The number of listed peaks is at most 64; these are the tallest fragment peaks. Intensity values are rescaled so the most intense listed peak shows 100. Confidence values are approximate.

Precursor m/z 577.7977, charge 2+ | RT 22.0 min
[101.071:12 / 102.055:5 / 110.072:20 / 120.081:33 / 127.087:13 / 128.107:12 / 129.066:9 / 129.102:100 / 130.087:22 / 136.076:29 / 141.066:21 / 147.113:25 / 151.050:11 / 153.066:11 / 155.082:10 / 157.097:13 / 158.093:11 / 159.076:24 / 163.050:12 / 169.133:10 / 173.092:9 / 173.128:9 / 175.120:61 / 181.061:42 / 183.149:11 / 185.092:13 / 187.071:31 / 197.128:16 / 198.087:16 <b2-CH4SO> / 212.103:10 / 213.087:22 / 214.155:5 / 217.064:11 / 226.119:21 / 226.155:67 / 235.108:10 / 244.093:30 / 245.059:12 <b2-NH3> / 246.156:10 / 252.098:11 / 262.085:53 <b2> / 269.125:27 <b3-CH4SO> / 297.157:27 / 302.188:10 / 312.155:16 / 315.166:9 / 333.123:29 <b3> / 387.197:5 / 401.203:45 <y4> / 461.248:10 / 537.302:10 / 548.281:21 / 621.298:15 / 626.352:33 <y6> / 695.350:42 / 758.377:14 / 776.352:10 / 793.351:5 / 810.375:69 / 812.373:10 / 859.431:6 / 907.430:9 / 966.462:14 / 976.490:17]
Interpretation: M[Oxidation]NAPVPKPDVA
Reliability: very likely, 90%
Other contenders: none found
PTMs: oxidation on M1
Monoisotopic mass: 1153.5801 Da
Precursor error: +0.6 ppm
Matched intensity: 16%
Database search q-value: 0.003
Source protein: Uncharacterized protein (PTTT1_LOCUS48181, A0A8J9TEN4)
Location: 324-334
Taxon: Phaeodactylum tricornutum
Neutral mass: 1153.581 Da
Order not shown by the fragments: M1-N2, P4-V5, P6-K7, P8-A11
Probable co-eluting peptide: ADGVDFSNTAR/2 at m/z 576.77, with y1 (175.120); b2 (187.071); b3 (244.093); y2 (246.156); y4 (461.248); y5 (548.281); y6 (695.350); y7 (810.375); y9 (966.462)

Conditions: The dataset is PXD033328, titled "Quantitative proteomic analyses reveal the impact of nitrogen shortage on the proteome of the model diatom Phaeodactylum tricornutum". The sample material stems from Phaeodactylum tricornutum. Experimental condition: strain: Pt1 CCMP2561; material: cells; time: 7 days. Proteins were digested with trypsin. How were the spectra acquired? On Q Exactive HF, using HCD.